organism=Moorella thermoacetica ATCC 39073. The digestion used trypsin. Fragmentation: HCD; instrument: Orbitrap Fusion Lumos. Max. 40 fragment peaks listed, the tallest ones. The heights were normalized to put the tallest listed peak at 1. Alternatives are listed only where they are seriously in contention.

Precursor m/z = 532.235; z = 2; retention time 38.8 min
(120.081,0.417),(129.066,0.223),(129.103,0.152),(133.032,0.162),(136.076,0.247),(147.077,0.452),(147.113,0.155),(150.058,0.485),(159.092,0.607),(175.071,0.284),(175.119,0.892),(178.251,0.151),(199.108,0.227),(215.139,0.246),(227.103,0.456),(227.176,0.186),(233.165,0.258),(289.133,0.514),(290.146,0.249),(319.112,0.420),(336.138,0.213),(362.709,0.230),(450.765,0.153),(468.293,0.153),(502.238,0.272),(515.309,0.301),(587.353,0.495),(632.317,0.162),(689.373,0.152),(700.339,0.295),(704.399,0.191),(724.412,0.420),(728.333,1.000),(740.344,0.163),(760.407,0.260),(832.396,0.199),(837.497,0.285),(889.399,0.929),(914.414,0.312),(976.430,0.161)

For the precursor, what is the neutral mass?
Applying (m/z − 1.00728) × 2 yields 1062.455 Da.

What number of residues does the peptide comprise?
Residue count: 9.

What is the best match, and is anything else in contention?
SSGNRPEWM
Assignment confidence: near certain, 99%

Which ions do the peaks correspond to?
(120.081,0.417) ?,(129.066,0.223) ?,(129.103,0.152) ?,(133.032,0.162) ?,(136.076,0.247) ?,(147.077,0.452) a2+,(147.113,0.155) ?,(150.058,0.485) y1+,(159.092,0.607) Imm-W,(175.071,0.284) b2+,(175.119,0.892) ?,(178.251,0.151) ?,(199.108,0.227) ?,(215.139,0.246) ?,(227.103,0.456) ?,(227.176,0.186) ?,(233.165,0.258) ?,(289.133,0.514) ?,(290.146,0.249) ?,(319.112,0.420) ?,(336.138,0.213) y2+,(362.709,0.230) ?,(450.765,0.153) ?,(468.293,0.153) ?,(502.238,0.272) b5+,(515.309,0.301) ?,(587.353,0.495) ?,(632.317,0.162) ?,(689.373,0.152) ?,(700.339,0.295) a7+,(704.399,0.191) ?,(724.412,0.420) ?,(728.333,1.000) b7+,(740.344,0.163) ?,(760.407,0.260) ?,(832.396,0.199) ?,(837.497,0.285) ?,(889.399,0.929) y7+,(914.414,0.312) b8+,(976.430,0.161) y8+

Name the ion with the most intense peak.
The peak at m/z 728.333 is assigned to b7+, which represents the first 7 residues (SSGNRPE), charge 1+.